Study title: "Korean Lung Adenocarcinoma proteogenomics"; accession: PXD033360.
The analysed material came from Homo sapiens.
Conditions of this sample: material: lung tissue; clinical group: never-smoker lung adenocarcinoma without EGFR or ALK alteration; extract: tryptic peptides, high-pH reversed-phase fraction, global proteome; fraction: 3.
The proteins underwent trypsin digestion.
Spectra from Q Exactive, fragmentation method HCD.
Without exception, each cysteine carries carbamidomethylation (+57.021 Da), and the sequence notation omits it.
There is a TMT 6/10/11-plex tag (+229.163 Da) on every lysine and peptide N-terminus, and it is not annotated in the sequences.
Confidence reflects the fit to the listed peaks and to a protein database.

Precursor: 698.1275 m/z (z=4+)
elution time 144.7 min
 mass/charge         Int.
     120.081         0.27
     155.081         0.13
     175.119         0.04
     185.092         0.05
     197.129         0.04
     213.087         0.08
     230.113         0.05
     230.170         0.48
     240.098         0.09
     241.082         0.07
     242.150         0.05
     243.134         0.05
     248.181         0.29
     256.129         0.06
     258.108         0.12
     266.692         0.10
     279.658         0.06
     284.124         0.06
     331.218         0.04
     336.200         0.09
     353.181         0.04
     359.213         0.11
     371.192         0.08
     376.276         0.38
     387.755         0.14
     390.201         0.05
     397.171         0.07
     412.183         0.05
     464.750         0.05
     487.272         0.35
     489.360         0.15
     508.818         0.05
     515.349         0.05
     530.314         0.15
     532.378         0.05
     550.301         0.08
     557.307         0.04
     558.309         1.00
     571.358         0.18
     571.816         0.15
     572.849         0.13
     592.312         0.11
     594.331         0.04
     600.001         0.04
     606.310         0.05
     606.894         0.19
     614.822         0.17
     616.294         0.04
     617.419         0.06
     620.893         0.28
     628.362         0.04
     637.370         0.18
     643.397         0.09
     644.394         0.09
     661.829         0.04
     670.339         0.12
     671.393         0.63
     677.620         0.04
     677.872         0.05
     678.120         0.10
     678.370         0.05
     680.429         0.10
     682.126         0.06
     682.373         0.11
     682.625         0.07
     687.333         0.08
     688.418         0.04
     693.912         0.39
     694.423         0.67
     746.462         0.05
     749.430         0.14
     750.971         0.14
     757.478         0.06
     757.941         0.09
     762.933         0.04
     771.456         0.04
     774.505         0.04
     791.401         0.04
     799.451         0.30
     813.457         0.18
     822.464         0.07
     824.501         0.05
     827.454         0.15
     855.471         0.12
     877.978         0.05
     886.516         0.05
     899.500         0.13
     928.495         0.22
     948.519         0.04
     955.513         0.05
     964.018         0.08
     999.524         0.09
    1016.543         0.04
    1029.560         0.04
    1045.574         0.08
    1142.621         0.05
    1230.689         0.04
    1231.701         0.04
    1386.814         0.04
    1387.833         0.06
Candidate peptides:
1. EQALQEAM(ox)EQLEQLELERK [0.99]
Chemical formula: C113[13C]8H203N29[15N]2O41S; Calculated monoisotopic mass: 2788.4683 Da; Precursor error: +4.5 ppm; Explained intensity: 53%; Backbone bonds with an ion: 16 of 18
Interpreted peaks: 558.309 -> b(3), 671.393 -> b(4), 230.170 -> cleaved tag, 693.912 -> y(9)(2+), 376.276 -> y(1), 487.272 -> b(2), 799.451 -> b(5), 928.495 -> b(6), 637.370 -> y(8)(2+), 813.457 -> y(11)-H2O(2+), 530.314 -> a(3), 387.755 -> y(4)(2+), 749.430 -> y(10)-NH3(2+), 572.849 -> y(7)(2+), 258.108 -> int. QE, 359.213 -> b(1), 682.373 -> precursor-CH4SO(4+) M+1, 266.692 -> y(2)(2+), 999.524 -> b(7), 757.941 -> y(10)(2+), 644.394 -> y(3)-NH3, 240.098 -> int. QE-H2O, 643.397 -> a(4), 371.192 -> int. LQE, 822.464 -> y(11)(2+), 682.625 -> precursor-CH4SO(4+) M+2, 757.478 -> y(4)-NH3, 682.126 -> precursor-CH4SO(4+), 230.113 -> int. QE-CO, 532.378 -> y(2), 242.150 -> int. LQ, 515.349 -> y(2)-NH3, 243.134 -> int. LE, 886.516 -> y(5)-NH3, 508.818 -> y(6)(2+), 353.181 -> int. LQE-H2O, 771.456 -> a(5), 774.505 -> y(4), 1386.814 -> y(9), 628.362 -> y(8)-H2O(2+)